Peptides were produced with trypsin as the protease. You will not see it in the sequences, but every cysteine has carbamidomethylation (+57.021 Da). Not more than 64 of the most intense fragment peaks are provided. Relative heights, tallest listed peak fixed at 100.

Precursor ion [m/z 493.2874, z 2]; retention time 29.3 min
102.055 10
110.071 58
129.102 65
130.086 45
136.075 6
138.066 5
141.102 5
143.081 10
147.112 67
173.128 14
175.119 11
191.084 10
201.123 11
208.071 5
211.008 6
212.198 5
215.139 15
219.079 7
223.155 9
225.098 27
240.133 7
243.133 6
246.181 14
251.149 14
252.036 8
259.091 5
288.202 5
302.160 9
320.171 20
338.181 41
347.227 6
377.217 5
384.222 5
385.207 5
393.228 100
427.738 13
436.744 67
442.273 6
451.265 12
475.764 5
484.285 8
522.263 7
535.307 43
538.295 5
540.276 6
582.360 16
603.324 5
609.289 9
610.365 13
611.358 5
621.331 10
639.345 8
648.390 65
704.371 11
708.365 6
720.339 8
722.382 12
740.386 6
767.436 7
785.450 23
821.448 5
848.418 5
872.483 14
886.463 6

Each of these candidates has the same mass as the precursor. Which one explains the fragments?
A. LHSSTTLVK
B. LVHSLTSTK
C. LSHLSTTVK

Candidate C: LSHLSTTVK.

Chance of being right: 99%
Explained peaks:
m/z 393.228: y7++
m/z 147.112: y1
m/z 436.744: y8++
m/z 648.390: y6
m/z 129.102: y1-H2O
m/z 110.071: Imm-H
m/z 130.086: y1-NH3
m/z 535.307: y5
m/z 338.181: b3
m/z 225.098: SH internal
m/z 785.450: y7
m/z 246.181: y2
m/z 872.483: y8
m/z 173.128: a2
m/z 251.149: HL internal
m/z 427.738: y8-H2O++
m/z 722.382: b7-H2O
m/z 451.265: b4
m/z 201.123: b2
m/z 621.331: b6-H2O
m/z 223.155: HL-CO internal
m/z 484.285: p-H2O++
m/z 639.345: b6
m/z 767.436: y7-H2O
m/z 740.386: b7
m/z 347.227: y3
m/z 384.222: y7-H2O++
m/z 821.448: b8-H2O
m/z 611.358: a6
m/z 538.295: b5